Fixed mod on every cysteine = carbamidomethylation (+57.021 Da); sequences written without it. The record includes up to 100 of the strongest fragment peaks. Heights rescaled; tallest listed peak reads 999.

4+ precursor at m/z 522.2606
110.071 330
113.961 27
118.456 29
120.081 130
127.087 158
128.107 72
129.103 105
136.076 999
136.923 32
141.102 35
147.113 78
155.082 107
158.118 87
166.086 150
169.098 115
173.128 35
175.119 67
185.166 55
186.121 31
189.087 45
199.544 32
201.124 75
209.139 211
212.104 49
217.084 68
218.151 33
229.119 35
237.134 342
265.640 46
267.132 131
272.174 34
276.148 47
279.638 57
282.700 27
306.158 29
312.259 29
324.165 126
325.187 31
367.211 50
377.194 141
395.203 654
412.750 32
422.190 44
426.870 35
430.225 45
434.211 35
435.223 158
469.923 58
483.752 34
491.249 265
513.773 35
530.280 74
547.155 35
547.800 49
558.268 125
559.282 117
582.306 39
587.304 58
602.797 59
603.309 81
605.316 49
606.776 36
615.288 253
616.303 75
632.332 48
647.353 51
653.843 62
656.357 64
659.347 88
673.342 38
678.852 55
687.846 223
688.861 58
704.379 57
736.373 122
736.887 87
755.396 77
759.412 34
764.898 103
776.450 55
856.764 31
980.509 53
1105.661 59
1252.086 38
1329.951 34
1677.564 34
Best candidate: HVSAYGPGLSHGM[Oxidation]VNKPATF [secure]
Modified residues: oxidation on M13
Theoretical neutral mass: 2085.0102 Da
Precursor error: +1.5 ppm
Share of listed intensity explained: 65%
Backbone bonds with an ion: 11 of 19
Source protein: Filamin-C (FLNC, Q14315)
Location: 1861-1880
Organism: Homo sapiens
Neutral mass: 2085.013 Da
Stretches of unproven order: H1-V2, G8-L9, H11-K16, P17-A18
Fragment assignments: 166.09 [y1] | 267.13 [y2] | 435.22 [y4] | 559.28 [y10++] | 602.80 [y11++] | 687.85 [y13++] | 736.37 [y14++] | 491.25 [y14+++] | 237.13 [b2] | 324.17 [b3] | 395.20 [b4] | 558.27 [b5] | 279.64 [b5++] | 615.29 [b6] | 759.41 [y7-NH3] | 306.16 [b3-H2O] | 377.19 [b4-H2O] | 209.14 [a2] | 367.21 [a4] | 127.09 [internal-GP-CO] | 141.10 [internal-PA-CO] | 155.08 [internal-GP] | 169.10 [internal-PA] | 173.13 [internal-LS-CO] | 201.12 [internal-LS] | 212.10 [internal-GPG] | 325.19 [internal-GPGL] | 110.07 [immonium H] | 120.08 [immonium F] | 136.08 [immonium Y]

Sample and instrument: Sample species: Homo sapiens. Peptide fragmentation: HCD.